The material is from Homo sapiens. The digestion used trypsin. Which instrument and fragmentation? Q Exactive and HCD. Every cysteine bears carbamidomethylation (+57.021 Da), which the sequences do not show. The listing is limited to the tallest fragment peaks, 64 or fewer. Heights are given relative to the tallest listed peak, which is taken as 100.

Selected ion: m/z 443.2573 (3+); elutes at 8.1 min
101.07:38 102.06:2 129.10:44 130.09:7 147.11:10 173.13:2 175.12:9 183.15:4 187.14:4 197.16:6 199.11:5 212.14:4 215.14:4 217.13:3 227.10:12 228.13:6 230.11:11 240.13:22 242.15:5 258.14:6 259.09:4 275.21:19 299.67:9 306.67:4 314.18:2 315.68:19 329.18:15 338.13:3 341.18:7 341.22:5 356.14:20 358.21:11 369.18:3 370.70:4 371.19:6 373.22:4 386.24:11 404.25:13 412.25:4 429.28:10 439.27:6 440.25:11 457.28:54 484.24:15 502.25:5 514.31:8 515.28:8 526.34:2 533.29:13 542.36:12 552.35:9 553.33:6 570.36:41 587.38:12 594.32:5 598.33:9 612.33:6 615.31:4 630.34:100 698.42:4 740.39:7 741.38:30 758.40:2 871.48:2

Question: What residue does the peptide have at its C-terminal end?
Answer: K, that is, lysine.

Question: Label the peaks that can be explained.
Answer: [(101.07, "immonium Q"), (102.06, "immonium E"), (129.10, "y1-H2O"), (130.09, "y1-NH3"), (147.11, "y1"), (199.11, "PE-CO internal"), (212.14, "b2-H2O"), (227.10, "PE internal"), (228.13, "QV internal"), (230.11, "TQ internal"), (242.15, "LQ internal"), (258.14, "y4-H2O++"), (259.09, "EE internal"), (275.21, "y2"), (306.67, "y5-H2O++"), (315.68, "y5++"), (329.18, "TQV internal"), (338.13, "PEE-H2O internal"), (341.18, "b3-NH3"), (341.22, "QVL internal"), (356.14, "PEE internal"), (358.21, "b3"), (370.70, "y6-H2O++"), (371.19, "y6-NH3++"), (386.24, "y3-H2O"), (404.25, "y3"), (429.28, "a4"), (439.27, "b4-H2O"), (440.25, "b4-NH3"), (457.28, "b4"), (484.24, "PEEK internal"), (515.28, "y4-H2O"), (533.29, "y4"), (542.36, "a5"), (552.35, "b5-H2O"), (553.33, "b5-NH3"), (570.36, "b5"), (612.33, "y5-H2O"), (630.34, "y5"), (698.42, "b6"), (740.39, "y6-H2O"), (741.38, "y6-NH3"), (758.40, "y6"), (871.48, "y7")]

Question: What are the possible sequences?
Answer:
1. KTQVLQPEEKK - 99%

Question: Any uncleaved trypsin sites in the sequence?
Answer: Yes: after K1 and K10 (2 in all).

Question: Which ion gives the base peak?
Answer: Peak m/z 630.34 -> y5: the last 5 residues (PEEKK), charge 1+.